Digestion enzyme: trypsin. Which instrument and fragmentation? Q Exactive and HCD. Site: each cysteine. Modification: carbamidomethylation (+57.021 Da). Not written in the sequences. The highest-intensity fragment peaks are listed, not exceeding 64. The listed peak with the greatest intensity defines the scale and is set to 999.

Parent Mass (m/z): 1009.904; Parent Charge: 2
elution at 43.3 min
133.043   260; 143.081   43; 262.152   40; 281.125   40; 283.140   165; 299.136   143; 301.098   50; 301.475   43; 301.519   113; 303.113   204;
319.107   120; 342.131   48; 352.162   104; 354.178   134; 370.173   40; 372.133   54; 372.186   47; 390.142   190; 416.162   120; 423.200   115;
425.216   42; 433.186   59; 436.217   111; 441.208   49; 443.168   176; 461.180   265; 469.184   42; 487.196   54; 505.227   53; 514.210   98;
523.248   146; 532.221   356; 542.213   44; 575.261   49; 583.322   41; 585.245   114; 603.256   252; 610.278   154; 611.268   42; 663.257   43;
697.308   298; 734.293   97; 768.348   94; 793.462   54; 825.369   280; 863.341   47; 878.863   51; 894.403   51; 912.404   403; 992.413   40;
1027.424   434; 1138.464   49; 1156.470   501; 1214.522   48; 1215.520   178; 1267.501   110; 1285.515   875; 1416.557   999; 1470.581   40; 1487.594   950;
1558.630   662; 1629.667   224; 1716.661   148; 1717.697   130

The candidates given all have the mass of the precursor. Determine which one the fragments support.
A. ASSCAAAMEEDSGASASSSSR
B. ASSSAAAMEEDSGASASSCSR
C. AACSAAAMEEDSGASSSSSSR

Pick C, AACSAAAMEEDSGASSSSSSR.

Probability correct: 99%
Fragment matches: y14 = 1416.557 | y15 = 1487.594 | y13 = 1285.515 | y16 = 1558.630 | y12 = 1156.470 | y11 = 1027.424 | y10 = 912.404 | b6 = 532.221 | y7 = 697.308 | y9 = 825.369 | b5 = 461.180 | immonium C(cam) = 133.043 | b7 = 603.256 | y17 = 1629.667 | b3 = 303.113 | b4 = 390.142 | b5-H2O = 443.168 | y6 = 610.278 | y5 = 523.248 | internal ACS = 319.107 | b7-H2O = 585.245 | y4 = 436.217 | y13-H2O = 1267.501 | b8 = 734.293 | y8 = 768.348 | a5 = 433.186 | b4-H2O = 372.133 | y10-H2O = 894.403 | internal ACS-H2O = 301.098 | y12-H2O = 1138.464 | a7 = 575.261 | b9 = 863.341 | b2 = 143.081 | y2 = 262.152 | y15-NH3 = 1470.581